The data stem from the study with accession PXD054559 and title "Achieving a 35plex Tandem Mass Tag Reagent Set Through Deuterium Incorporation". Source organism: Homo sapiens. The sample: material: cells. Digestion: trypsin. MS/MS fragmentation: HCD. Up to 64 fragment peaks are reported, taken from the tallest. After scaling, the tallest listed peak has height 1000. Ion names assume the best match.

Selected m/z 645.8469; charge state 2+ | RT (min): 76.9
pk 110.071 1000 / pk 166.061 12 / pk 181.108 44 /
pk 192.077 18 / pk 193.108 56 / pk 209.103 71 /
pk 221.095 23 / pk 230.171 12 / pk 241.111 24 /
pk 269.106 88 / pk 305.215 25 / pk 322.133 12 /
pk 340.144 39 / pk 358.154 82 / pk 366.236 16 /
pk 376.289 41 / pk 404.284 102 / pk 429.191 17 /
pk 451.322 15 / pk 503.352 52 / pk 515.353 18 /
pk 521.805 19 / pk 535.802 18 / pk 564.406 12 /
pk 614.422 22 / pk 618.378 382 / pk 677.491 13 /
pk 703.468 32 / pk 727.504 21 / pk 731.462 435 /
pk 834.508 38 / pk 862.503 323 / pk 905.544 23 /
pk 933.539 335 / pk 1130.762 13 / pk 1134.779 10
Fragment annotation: y2 at 221.095; y3 at 358.154; y4 at 429.191; b1 at 404.284; b2 at 503.352; b3 at 618.378; b4 at 731.462; b5 at 862.503; b6 at 933.539; b7(2+) at 535.802; y3-H2O at 340.144; a1 at 376.289; a4 at 703.468; a5 at 834.508; a6 at 905.544; int AH-CO at 181.108; int AH at 209.103; int HM-CO at 241.111; int HM at 269.106; H immonium at 110.071; intact tag at 305.215
Peptide call: [TMTpro]-VVDLMAHMA (confident, 99%)
Mods: a TMTpro tag on the N-terminus
Molecular formula: C50[13C]7H96N12[15N]2O15S2
Theoretical neutral mass: 1289.6797 Da
Precursor mass error: -0.3 ppm
Bond coverage: 7 of 8
Peptide ends: one end was not made by the enzyme
Order not fixed by the main ion series: M8-A9